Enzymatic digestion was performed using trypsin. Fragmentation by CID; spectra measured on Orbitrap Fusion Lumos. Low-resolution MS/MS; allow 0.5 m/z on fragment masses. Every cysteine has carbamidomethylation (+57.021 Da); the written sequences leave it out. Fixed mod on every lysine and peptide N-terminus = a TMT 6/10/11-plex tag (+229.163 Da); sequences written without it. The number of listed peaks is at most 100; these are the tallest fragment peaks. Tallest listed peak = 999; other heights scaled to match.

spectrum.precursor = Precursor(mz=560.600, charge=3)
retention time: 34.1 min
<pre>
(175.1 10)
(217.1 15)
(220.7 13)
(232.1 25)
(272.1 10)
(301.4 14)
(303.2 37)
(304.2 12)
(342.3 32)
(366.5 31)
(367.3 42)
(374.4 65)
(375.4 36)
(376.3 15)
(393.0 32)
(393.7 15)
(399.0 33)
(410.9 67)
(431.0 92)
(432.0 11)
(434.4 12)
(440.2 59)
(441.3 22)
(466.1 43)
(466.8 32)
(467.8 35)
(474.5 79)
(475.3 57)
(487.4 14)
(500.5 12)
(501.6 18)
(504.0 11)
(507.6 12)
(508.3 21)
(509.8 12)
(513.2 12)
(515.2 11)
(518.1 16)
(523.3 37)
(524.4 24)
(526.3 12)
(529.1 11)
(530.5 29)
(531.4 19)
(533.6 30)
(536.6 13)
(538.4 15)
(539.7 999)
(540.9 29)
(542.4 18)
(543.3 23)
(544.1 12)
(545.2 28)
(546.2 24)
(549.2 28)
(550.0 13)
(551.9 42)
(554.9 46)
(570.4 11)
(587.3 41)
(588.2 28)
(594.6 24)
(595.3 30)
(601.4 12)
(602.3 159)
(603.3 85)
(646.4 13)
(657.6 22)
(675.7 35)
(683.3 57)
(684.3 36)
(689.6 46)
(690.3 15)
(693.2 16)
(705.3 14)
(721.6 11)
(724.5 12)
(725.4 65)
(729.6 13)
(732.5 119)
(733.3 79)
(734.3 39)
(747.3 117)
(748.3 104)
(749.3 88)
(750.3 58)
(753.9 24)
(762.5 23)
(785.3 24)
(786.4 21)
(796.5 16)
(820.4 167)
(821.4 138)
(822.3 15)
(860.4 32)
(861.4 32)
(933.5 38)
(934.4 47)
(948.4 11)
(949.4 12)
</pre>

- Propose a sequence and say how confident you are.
  DAADFAICM[Oxidation]HAGR (99%)

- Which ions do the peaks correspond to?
  y2	232.1
y3	303.2
y4	440.2
y5	587.3
y6	747.3
y7	860.4
y7²⁺	431.0
y9²⁺	539.7
b4	602.3
b6	820.4
b7	933.5
y4 iso1	441.3

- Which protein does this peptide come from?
  E3 SUMO-protein ligase ZNF451 (ZNF451, Q9Y4E5), residues 952 to 964.